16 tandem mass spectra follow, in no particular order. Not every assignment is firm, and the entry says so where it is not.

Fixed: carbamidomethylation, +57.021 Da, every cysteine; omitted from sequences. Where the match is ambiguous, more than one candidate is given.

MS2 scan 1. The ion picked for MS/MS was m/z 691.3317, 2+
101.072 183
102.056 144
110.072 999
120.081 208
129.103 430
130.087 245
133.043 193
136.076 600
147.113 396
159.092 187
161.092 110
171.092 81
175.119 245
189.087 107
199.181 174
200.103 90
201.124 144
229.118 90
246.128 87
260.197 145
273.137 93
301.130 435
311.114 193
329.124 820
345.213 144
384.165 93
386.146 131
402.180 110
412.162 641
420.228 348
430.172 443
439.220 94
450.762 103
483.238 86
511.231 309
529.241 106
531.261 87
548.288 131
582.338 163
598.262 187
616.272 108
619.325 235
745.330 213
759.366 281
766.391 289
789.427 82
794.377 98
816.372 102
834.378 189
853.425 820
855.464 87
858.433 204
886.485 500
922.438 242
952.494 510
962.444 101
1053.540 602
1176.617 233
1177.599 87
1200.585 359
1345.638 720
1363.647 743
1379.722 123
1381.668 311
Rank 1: [+27.9949]-YHTVSFAQCIK
Certainty: 90%
Calculated monoisotopic mass: 1380.6496 Da; Bond coverage: 9 of 10; Protein match: Kinesin-like protein (Tb10.61.1750, Q388B7); Protein's organism: Trypanosoma brucei
Peak identities: immonium Q (101.07) | immonium H (110.07) | immonium F (120.08) | y1-H2O+ (129.10) | y1-NH3+ (130.09) | immonium C(cam) (133.04) | immonium Y (136.08) | y1+ (147.11) | int. AQ (200.10) | int. TV (201.12) | y2+ (260.20) | a2+ (301.13) | b2-H2O+ (311.11) | b2+ (329.12) | a3+ (402.18) | b3-H2O+ (412.16) | y3+ (420.23) | b3+ (430.17) | b4-H2O+ (511.23) | b4+ (529.24) | y4-NH3+ (531.26) | y4+ (548.29) | b5-H2O+ (598.26) | b5+ (616.27) | y5+ (619.33) | b6-H2O+ (745.33) | y6+ (766.39) | b7-H2O+ (816.37) | b7+ (834.38) | y7+ (853.43) | y8+ (952.49) | b8+ (962.44) | y9+ (1053.54)

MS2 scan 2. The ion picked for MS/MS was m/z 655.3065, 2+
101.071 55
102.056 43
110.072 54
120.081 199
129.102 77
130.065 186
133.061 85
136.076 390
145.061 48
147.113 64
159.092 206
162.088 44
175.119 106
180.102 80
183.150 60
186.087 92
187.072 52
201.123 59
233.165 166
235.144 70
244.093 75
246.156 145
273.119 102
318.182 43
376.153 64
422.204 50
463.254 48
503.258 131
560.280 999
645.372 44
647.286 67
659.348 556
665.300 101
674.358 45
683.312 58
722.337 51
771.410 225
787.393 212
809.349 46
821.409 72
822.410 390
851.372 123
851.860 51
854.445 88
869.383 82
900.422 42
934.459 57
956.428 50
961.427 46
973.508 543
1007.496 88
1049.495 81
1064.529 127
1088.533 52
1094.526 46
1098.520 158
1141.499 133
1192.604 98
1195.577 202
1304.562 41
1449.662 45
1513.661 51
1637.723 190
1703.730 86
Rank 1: DQ[+0.9840]GSVVDIESMK isolated at M+1
Certainty: 50%
Other possibilities: DQGSVVDIESMK isolated at M+2 (25%)
Peak identities (best match): immonium E (102.06) | y1-H2O+ (129.10) | y1+ (147.11) | y6+ (722.34) | y7+ (821.41) | y7+ isotope (822.41) | y10+ (1064.53)

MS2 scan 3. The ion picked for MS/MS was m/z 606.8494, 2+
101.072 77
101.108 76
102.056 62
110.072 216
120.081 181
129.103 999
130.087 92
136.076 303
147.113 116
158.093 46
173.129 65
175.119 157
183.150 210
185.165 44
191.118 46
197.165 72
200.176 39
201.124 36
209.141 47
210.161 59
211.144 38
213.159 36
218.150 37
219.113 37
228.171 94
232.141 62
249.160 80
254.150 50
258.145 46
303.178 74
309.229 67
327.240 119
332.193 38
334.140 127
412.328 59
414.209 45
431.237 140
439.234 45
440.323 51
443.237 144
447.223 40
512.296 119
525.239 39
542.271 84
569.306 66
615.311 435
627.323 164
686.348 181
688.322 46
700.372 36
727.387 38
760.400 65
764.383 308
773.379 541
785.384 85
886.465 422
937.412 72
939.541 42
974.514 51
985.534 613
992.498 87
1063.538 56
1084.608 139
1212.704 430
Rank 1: KVVISAPAS[+27.9949]GGAK
Certainty: 90%
Calculated monoisotopic mass: 1211.6874 Da; Bond coverage: 10 of 12
Peak identities: a1+ (101.11) | y1-H2O+ (129.10) | y1-NH3+ (130.09) | y1+ (147.11) | a2+ (200.18) | y2-NH3+ (201.12) | b2-H2O+ (210.16) | b2-NH3+ (211.14) | y2+ (218.15) | b2+ (228.17) | y3-NH3+ (258.15) | b3-H2O+ (309.23) | b3+ (327.24) | y4+ (332.19) | a4+ (412.33) | b4+ (440.32) | y5+ (447.22) | y7+ (615.31) | y8+ (686.35) | y9+ (773.38) | y10+ (886.47) | y11+ (985.53) | y12+ (1084.61) | precursor+ (1212.70)

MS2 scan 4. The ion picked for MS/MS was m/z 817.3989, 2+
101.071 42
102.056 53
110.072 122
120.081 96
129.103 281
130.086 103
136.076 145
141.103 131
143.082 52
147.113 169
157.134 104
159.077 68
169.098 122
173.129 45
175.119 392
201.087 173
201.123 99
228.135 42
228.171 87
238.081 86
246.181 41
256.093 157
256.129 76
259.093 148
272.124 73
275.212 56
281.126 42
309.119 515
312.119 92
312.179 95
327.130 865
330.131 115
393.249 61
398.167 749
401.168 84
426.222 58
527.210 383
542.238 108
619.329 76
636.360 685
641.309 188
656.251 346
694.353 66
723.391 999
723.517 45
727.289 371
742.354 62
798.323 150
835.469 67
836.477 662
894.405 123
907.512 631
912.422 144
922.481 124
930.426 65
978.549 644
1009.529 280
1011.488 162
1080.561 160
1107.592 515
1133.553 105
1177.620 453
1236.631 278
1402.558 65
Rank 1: AN[-17.0265]SAAEEAALSPLNHR
Certainty: 70%
Peak identities: immonium E (102.06) | immonium H (110.07) | int. AA (143.08) | int. SA (159.08) | int. LS-CO (173.13) | y1+ (175.12) | int. AE (201.09) | int. LS (201.12) | int. LN (228.14) | b3-H2O+ (238.08) | b3+ (256.09) | int. EE (259.09) | int. AAE (272.12) | b4-H2O+ (309.12) | int. AEE-H2O (312.12) | y2+ (312.18) | b4+ (327.13) | int. AEE (330.13) | b5+ (398.17) | int. AAEE (401.17) | y3+ (426.22) | b6+ (527.21) | y5-NH3+ (619.33) | y5+ (636.36) | b7+ (656.25) | y6+ (723.39) | b8+ (727.29) | b9+ (798.32) | y7+ (836.48) | y8+ (907.51) | y9+ (978.55) | y10+ (1107.59) | y11+ (1236.63)

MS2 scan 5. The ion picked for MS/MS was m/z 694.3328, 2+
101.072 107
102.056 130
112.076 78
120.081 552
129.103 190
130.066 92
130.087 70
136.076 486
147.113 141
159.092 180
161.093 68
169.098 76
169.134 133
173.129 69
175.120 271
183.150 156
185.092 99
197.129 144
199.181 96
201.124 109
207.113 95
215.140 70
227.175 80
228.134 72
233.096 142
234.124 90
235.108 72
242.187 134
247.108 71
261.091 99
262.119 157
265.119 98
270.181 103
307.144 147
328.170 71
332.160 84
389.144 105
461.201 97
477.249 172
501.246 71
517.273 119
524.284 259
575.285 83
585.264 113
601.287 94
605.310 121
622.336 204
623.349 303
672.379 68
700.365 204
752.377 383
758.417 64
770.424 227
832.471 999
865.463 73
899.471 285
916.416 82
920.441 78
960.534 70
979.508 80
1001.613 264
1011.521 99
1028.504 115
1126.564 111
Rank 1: EMFNIFQGLCK isolated at M+1
Certainty: 99%
Calculated monoisotopic mass: 1385.6472 Da; Bond coverage: 8 of 10; Protein match: Dynein heavy chain, putative (Tb11.02.0760, Q386I6); Protein's organism: Trypanosoma brucei
Peak identities: immonium Q (101.07) | a1+ (102.06) | immonium F (120.08) | y1-H2O+ (129.10) | y1-NH3+ (130.09) | y1+ (147.11) | a2+ (233.10) | b2+ (261.09) | y2+ (307.14) | y4+ (477.25) | y5+ (605.31) | y6+ (752.38) | y7+ (865.46) | y8+ (979.51) | y9+ (1126.56)

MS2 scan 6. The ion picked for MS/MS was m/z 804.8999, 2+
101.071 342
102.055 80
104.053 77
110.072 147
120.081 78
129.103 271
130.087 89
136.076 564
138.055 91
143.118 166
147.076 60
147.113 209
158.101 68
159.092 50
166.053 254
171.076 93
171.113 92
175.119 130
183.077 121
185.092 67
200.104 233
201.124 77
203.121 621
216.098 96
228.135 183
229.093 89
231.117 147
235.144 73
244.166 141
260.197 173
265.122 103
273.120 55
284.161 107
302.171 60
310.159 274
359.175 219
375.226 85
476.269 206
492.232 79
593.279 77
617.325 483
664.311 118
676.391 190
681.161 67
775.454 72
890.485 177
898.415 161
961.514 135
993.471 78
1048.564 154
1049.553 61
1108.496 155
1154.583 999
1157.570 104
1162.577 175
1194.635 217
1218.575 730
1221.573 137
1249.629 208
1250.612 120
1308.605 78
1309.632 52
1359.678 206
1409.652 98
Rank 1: MVQSNSADVTVTDIK isolated at M+1
Certainty: 99%
Calculated monoisotopic mass: 1606.7872 Da; Bond coverage: 12 of 14; Protein match: Palmitoyltransferase (Tb09.160.5650, Q38EI3); Protein's organism: Trypanosoma brucei
Peak identities: immonium Q (101.07) | immonium M (104.05) | y1-H2O+ (129.10) | y1-NH3+ (130.09) | y1+ (147.11) | a2+ (203.12) | b2+ (231.12) | y2+ (260.20) | int. NSA (273.12) | int. TVT-H2O (284.16) | int. TVT (302.17) | b3+ (359.18) | y3+ (375.23) | y4+ (476.27) | y6+ (676.39) | y7+ (775.45) | y8+ (890.49) | y9+ (961.51) | y10+ (1048.56) | y11+ (1162.58) | y12+ (1249.63) | y13-H2O+ (1359.68)

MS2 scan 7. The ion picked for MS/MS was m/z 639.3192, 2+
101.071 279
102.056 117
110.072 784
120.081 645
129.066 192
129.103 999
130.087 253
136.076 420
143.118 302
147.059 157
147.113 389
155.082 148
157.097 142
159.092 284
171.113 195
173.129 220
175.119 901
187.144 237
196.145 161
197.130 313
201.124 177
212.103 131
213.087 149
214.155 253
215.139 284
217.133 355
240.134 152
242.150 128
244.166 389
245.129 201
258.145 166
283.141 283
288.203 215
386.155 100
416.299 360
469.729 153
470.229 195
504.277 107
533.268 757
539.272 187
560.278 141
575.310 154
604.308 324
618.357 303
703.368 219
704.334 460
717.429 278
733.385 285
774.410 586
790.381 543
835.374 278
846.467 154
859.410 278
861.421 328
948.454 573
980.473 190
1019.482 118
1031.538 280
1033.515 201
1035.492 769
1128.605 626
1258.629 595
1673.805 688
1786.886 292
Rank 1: QLSLMNEQSAR isolated at M+1
Certainty: 99%
Calculated monoisotopic mass: 1275.6241 Da; Bond coverage: 5 of 10; Protein match: Flagellar attachment zone protein 1 conserved domain-containing protein (Tb04.29M18.730, Q583I7); Protein's organism: Trypanosoma brucei
Peak identities: a1+ (101.07) | immonium E (102.06) | y1+ (175.12) | a2+ (214.16) | b2+ (242.15) | y6+ (704.33) | y7+ (835.37) | y8+ (948.45) | y9+ (1035.49)

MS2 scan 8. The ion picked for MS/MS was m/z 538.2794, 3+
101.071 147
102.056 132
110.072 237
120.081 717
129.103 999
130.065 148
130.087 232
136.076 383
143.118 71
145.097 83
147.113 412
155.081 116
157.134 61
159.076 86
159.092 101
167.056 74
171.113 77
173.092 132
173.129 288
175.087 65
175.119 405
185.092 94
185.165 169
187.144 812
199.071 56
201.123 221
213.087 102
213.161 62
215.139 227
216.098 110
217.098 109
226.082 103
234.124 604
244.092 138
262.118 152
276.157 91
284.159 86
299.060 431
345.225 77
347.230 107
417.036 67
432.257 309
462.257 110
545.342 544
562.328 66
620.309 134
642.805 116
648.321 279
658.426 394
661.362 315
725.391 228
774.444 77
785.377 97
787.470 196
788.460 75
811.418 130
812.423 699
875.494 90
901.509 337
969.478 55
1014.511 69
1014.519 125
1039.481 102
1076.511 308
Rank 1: TLLGDDIVHPTDTSK isolated at M+1
Certainty: 85%
Calculated monoisotopic mass: 1610.8152 Da; Bond coverage: 5 of 14; Protein match: Vesicle tethering protein Uso1/P115-like head domain-containing protein (Tb09.211.4180, Q38D91); Protein's organism: Trypanosoma brucei
Peak identities: immonium H (110.07) | y1-H2O+ (129.10) | y1-NH3+ (130.09) | y1+ (147.11) | a2+ (187.14) | b2+ (215.14) | y4-NH3++ (217.10) | y12++ (642.81) | y6+ (648.32) | y7+ (785.38)

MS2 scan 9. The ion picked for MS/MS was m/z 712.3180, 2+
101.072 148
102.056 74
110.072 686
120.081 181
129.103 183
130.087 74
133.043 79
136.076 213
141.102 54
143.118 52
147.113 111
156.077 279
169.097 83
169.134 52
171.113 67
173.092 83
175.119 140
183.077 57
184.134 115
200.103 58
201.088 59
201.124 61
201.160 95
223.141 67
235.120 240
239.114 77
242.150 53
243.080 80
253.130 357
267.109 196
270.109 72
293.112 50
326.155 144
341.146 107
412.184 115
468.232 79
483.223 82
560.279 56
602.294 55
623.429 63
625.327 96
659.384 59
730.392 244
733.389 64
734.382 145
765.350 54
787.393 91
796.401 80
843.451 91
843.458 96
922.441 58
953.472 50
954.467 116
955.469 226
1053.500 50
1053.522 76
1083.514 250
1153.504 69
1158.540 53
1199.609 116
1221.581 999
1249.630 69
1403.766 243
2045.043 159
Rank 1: ESASFHYTFTPH
Certainty: 75%
Peak identities: a1+ (102.06) | immonium H (110.07) | immonium F (120.08) | immonium Y (136.08) | y1+ (156.08) | y2-H2O+ (235.12) | y2+ (253.13) | b3-H2O+ (270.11) | int. YTF (412.18) | y5+ (602.29) | y6+ (765.35) | b10-H2O+ (1153.50)

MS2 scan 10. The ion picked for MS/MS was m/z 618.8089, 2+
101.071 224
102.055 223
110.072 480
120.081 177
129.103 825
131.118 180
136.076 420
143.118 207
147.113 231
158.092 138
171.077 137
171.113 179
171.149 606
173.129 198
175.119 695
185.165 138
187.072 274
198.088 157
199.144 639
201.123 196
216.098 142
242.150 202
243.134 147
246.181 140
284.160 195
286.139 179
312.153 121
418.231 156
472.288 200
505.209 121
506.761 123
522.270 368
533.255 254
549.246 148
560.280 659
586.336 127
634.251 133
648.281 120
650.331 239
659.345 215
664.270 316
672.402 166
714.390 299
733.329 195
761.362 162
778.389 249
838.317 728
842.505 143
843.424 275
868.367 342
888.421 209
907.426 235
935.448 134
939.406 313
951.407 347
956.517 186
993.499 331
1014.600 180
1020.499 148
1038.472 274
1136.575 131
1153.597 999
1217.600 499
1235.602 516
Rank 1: VVVAGYDN[+0.9840]GDVK
Certainty: 99%
Calculated monoisotopic mass: 1235.6034 Da; Bond coverage: 8 of 11; Protein match: Uncharacterized protein (Tb10.61.0160, Q387Q4); Protein's organism: Trypanosoma brucei
Peak identities: y1-H2O+ (129.10) | immonium Y (136.08) | y1+ (147.11) | a2+ (171.15) | b2+ (199.14) | y2+ (246.18) | y4+ (418.23) | y5+ (533.26) | y6+ (648.28) | y8+ (868.37) | y9+ (939.41) | y10+ (1038.47)

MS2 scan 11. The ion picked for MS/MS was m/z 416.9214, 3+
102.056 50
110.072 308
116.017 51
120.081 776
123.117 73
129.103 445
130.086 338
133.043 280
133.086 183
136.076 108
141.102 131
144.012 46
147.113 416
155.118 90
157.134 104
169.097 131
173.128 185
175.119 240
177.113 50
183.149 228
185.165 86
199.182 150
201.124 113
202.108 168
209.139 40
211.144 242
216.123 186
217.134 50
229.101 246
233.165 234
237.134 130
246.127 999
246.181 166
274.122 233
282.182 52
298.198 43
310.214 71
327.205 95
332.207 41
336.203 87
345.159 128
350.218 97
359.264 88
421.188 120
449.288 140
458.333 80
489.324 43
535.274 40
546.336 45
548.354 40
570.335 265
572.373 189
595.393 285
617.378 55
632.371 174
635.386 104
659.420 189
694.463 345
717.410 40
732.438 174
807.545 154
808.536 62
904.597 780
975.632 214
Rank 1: CLAPLVHVLVK
Certainty: 99%
Calculated monoisotopic mass: 1247.7424 Da; Bond coverage: 9 of 10
Peak identities: immonium H (110.07) | y1-H2O+ (129.10) | y1-NH3+ (130.09) | a1+ (133.04) | int. AP-CO (141.10) | y1+ (147.11) | int. AP (169.10) | int. PL-CO (183.15) | int. VH-CO (209.14) | int. PL (211.14) | int. VH (237.13) | a2+ (246.13) | y2+ (246.18) | b2+ (274.12) | int. LAP (282.18) | y5++ (298.20) | int. PLV (310.21) | int. VHV (336.20) | b3+ (345.16) | int. LVH (350.22) | y3+ (359.26) | int. LVHV (449.29) | y4+ (458.33) | int. PLVHV (546.34) | y5+ (595.39) | int. PLVHVL (659.42) | y6+ (694.46) | y7+ (807.55) | y8+ (904.60) | y9+ (975.63)

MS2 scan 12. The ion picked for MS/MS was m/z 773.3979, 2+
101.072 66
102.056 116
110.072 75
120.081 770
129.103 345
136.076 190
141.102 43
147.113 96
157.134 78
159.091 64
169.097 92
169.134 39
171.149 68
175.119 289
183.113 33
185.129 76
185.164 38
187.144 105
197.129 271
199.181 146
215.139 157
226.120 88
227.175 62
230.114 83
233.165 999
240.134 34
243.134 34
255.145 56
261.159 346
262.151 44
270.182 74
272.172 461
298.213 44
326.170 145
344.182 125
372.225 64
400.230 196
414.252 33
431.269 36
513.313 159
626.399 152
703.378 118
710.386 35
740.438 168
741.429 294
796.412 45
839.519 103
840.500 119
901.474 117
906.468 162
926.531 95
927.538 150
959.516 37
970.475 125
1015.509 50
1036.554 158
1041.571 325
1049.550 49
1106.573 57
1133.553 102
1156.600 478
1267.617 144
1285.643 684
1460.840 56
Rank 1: FIEDNSVN[+0.9840]LLQPR
Certainty: 85%
Other possibilities: FIEDN[+0.9840]SVNLLQPR (10%)
Calculated monoisotopic mass: 1544.7835 Da; Bond coverage: 11 of 12; Protein match: 3-methylcrotonyl-CoA carboxylase, putative (Tb08.10K10.840, Q57YQ4); Protein's organism: Trypanosoma brucei
Peak identities (best match): immonium Q (101.07) | immonium E (102.06) | immonium F (120.08) | y1+ (175.12) | int. LL-CO (199.18) | int. IE-CO (215.14) | int. QP (226.12) | int. LL (227.18) | a2+ (233.17) | int. IE (243.13) | y2-NH3+ (255.15) | b2+ (261.16) | y2+ (272.17) | y3+ (400.23) | y4+ (513.31) | y5+ (626.40) | y6+ (741.43) | y7+ (840.50) | y8+ (927.54) | y9+ (1041.57) | y10+ (1156.60) | y11-H2O+ (1267.62) | y11+ (1285.64)

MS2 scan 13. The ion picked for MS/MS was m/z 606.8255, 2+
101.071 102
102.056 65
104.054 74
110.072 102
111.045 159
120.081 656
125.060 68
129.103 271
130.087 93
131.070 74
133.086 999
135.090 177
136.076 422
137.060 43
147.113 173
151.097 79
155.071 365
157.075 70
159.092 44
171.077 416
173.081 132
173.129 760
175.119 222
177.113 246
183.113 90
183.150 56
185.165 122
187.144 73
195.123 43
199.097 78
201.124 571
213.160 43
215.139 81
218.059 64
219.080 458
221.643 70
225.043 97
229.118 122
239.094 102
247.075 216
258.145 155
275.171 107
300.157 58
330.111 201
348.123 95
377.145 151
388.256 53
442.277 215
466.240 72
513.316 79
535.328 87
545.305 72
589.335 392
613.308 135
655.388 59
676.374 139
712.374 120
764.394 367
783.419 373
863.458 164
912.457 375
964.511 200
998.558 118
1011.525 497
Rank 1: TVVEAVFYGAR isolated at M+1
Certainty: 99%
Calculated monoisotopic mass: 1210.6346 Da; Bond coverage: 7 of 10; Protein match: Uncharacterized protein (Tb06.5F5.940, Q583L9); Protein's organism: Trypanosoma brucei
Peak identities: immonium E (102.06) | immonium F (120.08) | immonium Y (136.08) | a2+ (173.13) | y1+ (175.12) | b2-H2O+ (183.11) | b2+ (201.12) | int. VEA (300.16) | y4+ (466.24) | y5+ (613.31) | y6+ (712.37) | y7+ (783.42) | y8+ (912.46) | y9+ (1011.53)

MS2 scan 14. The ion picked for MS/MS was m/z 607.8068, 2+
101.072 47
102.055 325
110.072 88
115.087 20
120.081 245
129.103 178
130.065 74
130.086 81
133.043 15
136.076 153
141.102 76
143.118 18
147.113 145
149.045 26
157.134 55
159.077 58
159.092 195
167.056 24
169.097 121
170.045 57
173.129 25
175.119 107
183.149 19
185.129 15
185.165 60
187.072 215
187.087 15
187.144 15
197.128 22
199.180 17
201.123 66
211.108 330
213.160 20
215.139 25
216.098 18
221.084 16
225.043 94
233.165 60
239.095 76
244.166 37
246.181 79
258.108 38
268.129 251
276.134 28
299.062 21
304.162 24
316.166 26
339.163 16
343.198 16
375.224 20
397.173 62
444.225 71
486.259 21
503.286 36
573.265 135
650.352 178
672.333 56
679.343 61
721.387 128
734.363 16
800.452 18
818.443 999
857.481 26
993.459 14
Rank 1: LN[-17.0265]GEPAFQEVK
Certainty: 75%
Peak identities: immonium Q (101.07) | immonium E (102.06) | immonium F (120.08) | y1-H2O+ (129.10) | y1-NH3+ (130.09) | int. PA-CO (141.10) | y1+ (147.11) | int. GE-CO (159.08) | int. PA (169.10) | int. GE (187.07) | b2+ (211.11) | y2+ (246.18) | int. QE (258.11) | b3+ (268.13) | int. FQ (276.13) | int. PAF (316.17) | y3+ (375.22) | b4+ (397.17) | int. PAFQ (444.23) | y4-NH3+ (486.26) | y4+ (503.29) | int. PAFQE (573.27) | y5+ (650.35) | int. PAFQEV (672.33) | y6+ (721.39) | y7+ (818.44)

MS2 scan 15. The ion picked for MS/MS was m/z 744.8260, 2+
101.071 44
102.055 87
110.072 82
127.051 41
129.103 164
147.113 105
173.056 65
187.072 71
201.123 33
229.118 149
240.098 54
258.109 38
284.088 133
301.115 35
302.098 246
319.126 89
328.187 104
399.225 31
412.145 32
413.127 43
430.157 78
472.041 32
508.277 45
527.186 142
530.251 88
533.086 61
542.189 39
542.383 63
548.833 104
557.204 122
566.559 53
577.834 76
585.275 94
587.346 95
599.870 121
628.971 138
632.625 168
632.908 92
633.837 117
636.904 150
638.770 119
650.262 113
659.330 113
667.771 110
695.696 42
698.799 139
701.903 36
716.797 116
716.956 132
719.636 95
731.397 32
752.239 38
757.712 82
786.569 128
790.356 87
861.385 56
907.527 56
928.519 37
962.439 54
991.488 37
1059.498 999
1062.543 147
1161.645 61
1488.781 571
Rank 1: N[+0.9840]GEQPTANEEAAEK
Certainty: 95%
Calculated monoisotopic mass: 1487.6376 Da; Bond coverage: 7 of 13; Protein match: PH domain-containing protein (Tb03.48O8.360, Q582W2); Protein's organism: Trypanosoma brucei
Peak identities: immonium Q (101.07) | immonium E (102.06) | y1-H2O+ (129.10) | y1+ (147.11) | b2+ (173.06) | b3-H2O+ (284.09) | b3+ (302.10) | b4-H2O+ (412.15) | b4-NH3+ (413.13) | b4+ (430.16) | y10++ (530.25) | y11-H2O++ (585.28) | y7+ (790.36) | y8+ (861.39) | y9+ (962.44) | y10+ (1059.50)

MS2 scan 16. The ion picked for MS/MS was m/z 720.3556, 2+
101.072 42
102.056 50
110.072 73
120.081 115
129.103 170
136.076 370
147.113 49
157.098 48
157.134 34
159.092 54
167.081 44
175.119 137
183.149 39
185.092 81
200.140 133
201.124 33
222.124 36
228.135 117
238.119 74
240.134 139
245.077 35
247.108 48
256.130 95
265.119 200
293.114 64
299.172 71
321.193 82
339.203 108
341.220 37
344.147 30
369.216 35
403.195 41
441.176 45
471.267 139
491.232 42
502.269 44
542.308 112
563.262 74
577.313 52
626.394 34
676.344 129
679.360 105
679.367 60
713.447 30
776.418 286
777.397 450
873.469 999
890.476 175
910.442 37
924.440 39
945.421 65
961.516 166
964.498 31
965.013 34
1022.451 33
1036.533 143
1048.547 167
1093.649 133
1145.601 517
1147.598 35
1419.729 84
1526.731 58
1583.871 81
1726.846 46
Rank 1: EYPSALTLCVER isolated at M+2
Certainty: 99%
Calculated monoisotopic mass: 1436.6970 Da; Bond coverage: 8 of 11; Protein match: Intraflagellar transport protein 140 (Tb10.61.2260, Q388F5); Protein's organism: Trypanosoma brucei
Peak identities: a1+ (102.06) | immonium Y (136.08) | y1+ (175.12) | int. PSA-H2O (238.12) | int. PSA (256.13) | a2+ (265.12) | b2+ (293.11) | int. PSAL (369.22) | y4+ (563.26) | y5+ (676.34) | y6+ (777.40) | y7+ (890.48) | y8+ (961.52) | y9+ (1048.55) | y10+ (1145.60)

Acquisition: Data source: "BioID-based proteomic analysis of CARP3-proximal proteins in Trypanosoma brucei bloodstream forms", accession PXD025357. The sample comes from Trypanosoma brucei. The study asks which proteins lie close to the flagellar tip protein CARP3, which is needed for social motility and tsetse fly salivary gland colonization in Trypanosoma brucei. Digestion of the proteins employed trypsin. Instrument for these spectra: Q Exactive. Multiply charged fragments may be listed at their singly charged m/z, since the data were charge-deconvoluted.